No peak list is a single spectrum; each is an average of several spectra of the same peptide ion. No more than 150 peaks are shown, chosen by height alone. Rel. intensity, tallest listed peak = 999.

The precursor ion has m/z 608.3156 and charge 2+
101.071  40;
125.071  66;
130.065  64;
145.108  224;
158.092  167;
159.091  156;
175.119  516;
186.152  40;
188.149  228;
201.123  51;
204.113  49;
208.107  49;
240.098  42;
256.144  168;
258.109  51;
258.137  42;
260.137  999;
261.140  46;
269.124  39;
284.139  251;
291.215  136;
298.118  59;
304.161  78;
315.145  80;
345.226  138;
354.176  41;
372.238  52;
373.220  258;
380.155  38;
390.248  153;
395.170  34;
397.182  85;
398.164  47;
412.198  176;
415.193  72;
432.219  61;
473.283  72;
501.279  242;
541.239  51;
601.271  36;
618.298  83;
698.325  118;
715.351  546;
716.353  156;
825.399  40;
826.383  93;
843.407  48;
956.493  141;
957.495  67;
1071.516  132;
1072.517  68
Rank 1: (+144.10)-DIQPWQER
Match confidence: 99%
Modified residues: an iTRAQ 4-plex tag on the N-terminus; Molecular formula: C51[13C]3H82N15[15N]O16; Monoisotopic mass: 1214.6166 Da; Share of listed intensity explained: 78%; Protein match: Photosystem II CP43 reaction center protein (psbC, P56778)
Fragment matches:
101.071 imm. Q
145.108 tag ion
158.092 y1-NH3
159.091 imm. W
175.119 y1
240.098 int. QE-H2O
256.144 int. PW-CO
258.109 int. QE
260.137 b1
261.140 b1+i
284.139 int. PW
304.161 y2
315.145 int. WQ
345.226 a2
373.220 b2
412.198 int. QPW
415.193 y3-NH3
432.219 y3
473.283 a3
501.279 b3
541.239 int. PWQE
601.271 y4-NH3
618.298 y4
698.325 y5-NH3
715.351 y5
716.353 y5+i
825.399 y6-H2O
826.383 y6-NH3
843.407 y6
956.493 y7
957.495 y7+i

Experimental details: Sampled organism(s): Arabidopsis thaliana. Precursor fragmentation: HCD.